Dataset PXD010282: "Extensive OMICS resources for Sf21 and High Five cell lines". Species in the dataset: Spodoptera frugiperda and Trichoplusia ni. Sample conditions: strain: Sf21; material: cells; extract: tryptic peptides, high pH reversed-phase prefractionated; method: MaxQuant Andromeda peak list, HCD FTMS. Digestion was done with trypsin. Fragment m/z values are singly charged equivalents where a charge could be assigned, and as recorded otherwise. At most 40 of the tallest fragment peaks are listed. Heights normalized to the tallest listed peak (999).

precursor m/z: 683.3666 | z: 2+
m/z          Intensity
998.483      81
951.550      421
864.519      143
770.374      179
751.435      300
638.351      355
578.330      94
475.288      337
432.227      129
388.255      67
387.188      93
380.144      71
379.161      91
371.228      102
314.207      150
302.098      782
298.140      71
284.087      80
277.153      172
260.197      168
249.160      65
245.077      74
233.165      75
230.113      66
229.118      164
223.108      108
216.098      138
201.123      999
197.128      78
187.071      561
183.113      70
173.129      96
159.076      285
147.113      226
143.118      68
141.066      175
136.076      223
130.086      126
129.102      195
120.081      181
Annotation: {"y1+ +K": 147.113, "y2+ +L": 260.197, "y3+ +Q": 388.255, "y4+ +S": 475.288, "y5+ +Y": 638.351, "y6+ +L": 751.435, "y7+ +L": 864.519, "y8+ +S": 951.550, "b2+ +GE": 187.071, "b3+ +D": 302.098, "y1-H2O+": 129.102, "y1-NH3+": 130.086, "y3-NH3+": 371.228, "b3-H2O+": 284.087, "a2+": 159.076, "int(IS-CO)": 173.129, "int(IS-H2O)": 183.113, "int(IS)": 201.123, "int(SQ)": 216.098, "int(DI)": 229.118, "int(ED)": 245.077, "int(LY-CO)": 249.160, "int(LY)": 277.153, "int(ISL)": 314.207, "int(YSQ)": 379.161, "imm. Y": 136.076}
Hits: {"GEDISLLYSQLK": 0.99}
Modified residues: none
Elemental formula: C61H100N14O21
Explained intensity: 81%
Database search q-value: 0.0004
Protein: Putative tRNA (cytidine(32)/guanosine(34)-2'-O)-methyltransferase (LOC118269186, A0A2H1VBJ4)
Protein's organism: Spodoptera frugiperda
Precursor neutral mass: 1364.719 Da
Stretches of unproven order: G1-E2